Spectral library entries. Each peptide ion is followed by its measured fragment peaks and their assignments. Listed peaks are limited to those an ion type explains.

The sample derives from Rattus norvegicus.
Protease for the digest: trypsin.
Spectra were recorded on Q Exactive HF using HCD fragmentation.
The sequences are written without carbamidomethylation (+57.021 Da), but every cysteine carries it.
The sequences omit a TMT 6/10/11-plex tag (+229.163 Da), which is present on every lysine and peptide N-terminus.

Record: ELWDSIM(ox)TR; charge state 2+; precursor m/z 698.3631
112.0874 3 R-NH3 immonium
158.0926 3 y1-NH3
175.1195 17 y1
230.1706 22 cleaved tag
259.1399 7 y2-NH3
276.1673 2 y2
331.2182 4 a1
359.2124 11 b1
472.2974 6 b2
559.3197 13 y5-CH4SO
623.3223 6 y5
658.3746 2 b3
666.3635 100 prec-CH4SO²⁺
773.4023 16 b4
860.4346 7 b5
945.5266 9 a6
973.5167 7 b6
1037.5138 2 y8
Conf.: high

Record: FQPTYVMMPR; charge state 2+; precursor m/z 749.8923
104.0534 19 M immonium
112.0861 11 R-NH3 immonium
120.0811 13 F immonium
136.0760 43 Y immonium
175.1194 49 y1
230.1709 100 cleaved tag
255.1449 30 y2-NH3
272.1721 16 y2
349.2449 18 a1
377.2380 46 b1
477.3038 12 a2
505.2978 43 b2
741.3638 13 prec-NH3²⁺
866.4516 18 b5
965.5257 21 b6
994.4909 57 y8
1096.5720 19 b7
1122.5543 19 y9
Conf.: high

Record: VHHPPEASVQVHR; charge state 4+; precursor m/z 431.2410
101.0717 19 Q immonium
102.0554 12 E immonium
110.0718 95 H immonium
112.0873 10 R-NH3 immonium
158.0926 15 y1-NH3
175.1193 100 y1
227.1029 11 PE internal
230.1708 33 cleaved tag
302.1805 8 b3²⁺
312.1788 33 y2
324.1546 10 PPE internal
329.2395 13 b1
373.8694 6 y10³⁺
395.1908 11 PPEA internal
411.2481 42 y3
438.3019 11 a2
463.7566 12 b6²⁺
466.2996 51 b2
482.2257 15 PPEAS internal
499.2751 12 b7²⁺
511.7715 8 y9²⁺
522.2795 30 y4-NH3
533.7862 42 b8-H2O²⁺
539.3077 38 y4
542.7873 8 b8²⁺
575.3620 14 a3
603.3574 51 b3
796.4384 8 y7
Conf.: high